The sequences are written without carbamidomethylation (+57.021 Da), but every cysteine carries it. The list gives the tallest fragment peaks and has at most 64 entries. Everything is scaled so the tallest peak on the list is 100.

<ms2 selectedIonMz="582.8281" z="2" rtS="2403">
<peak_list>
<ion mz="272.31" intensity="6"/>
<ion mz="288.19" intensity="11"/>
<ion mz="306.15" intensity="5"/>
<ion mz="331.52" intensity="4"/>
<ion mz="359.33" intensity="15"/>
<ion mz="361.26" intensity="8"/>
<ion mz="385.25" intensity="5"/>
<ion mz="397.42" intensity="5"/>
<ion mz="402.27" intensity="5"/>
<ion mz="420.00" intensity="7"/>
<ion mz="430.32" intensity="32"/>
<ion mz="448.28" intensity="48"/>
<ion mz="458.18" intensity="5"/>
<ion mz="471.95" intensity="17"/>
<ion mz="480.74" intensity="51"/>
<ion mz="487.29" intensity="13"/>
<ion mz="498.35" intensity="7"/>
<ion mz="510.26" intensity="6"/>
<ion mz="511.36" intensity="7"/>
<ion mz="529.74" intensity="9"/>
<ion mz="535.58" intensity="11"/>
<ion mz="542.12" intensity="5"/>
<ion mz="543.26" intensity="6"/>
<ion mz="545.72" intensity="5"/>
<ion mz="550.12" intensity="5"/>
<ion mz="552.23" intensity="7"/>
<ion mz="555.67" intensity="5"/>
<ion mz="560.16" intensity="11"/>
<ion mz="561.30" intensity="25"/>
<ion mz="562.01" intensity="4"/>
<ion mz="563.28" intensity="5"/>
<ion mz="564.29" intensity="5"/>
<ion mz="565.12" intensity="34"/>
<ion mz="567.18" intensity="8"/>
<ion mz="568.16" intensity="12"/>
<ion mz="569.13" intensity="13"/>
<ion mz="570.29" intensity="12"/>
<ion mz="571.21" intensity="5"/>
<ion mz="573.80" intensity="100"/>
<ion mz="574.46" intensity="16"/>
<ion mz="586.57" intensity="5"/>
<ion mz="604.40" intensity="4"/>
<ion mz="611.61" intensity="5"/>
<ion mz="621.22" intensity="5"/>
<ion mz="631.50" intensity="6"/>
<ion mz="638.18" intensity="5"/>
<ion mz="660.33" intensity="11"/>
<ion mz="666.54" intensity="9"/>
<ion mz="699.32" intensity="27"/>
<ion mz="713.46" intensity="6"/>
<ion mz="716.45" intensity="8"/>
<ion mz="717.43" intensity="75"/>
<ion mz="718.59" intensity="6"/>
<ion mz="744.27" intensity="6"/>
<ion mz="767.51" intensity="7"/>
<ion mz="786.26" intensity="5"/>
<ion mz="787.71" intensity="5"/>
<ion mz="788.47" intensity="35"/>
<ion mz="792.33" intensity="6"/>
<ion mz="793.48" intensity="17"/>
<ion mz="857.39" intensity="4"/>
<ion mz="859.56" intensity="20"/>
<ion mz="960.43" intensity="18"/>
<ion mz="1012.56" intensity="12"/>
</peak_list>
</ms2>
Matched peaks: 361.26 -> y3+, 448.28 -> y4+, 561.30 -> y5+, 660.33 -> y6+, 717.43 -> y7+, 359.33 -> y7++, 788.47 -> y8+, 859.56 -> y9+, 430.32 -> y9++, 960.43 -> y10+, 480.74 -> y10++, 306.15 -> b3+, 604.40 -> b7+, 1012.56 -> b11+, 543.26 -> y5-H2O+, 471.95 -> y10-H2O++, 288.19 -> b3-H2O+, 487.29 -> b6-H2O+, 699.32 -> b8-H2O+, 857.39 -> b10-H2O+, 573.80 -> precursor-H2O++, 718.59 -> y7+ M+1
Top hit: GFTAAGVLSAHK(+6.02) (99%)
Calculated mass: 1163.6394 Da; Error: +1.9 ppm; Explained intensity: 63%; Source protein: Pyrroline-5-carboxylate reductase 2 (Pycr2, Q922Q4); Protein's organism: Mus musculus; Observed mass: 1163.642 Da

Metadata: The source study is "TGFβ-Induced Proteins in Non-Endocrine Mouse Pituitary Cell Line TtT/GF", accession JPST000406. Sample: Mus musculus. The sample: strain: TtT/GF; material: cultured cells; silac mix: vehicle (light) and TGFβ (heavy); fraction: fraction 24. Protease used: trypsin. Note that the instrument was LTQ Orbitrap. The fragment scans are low resolution (about ±0.5 m/z).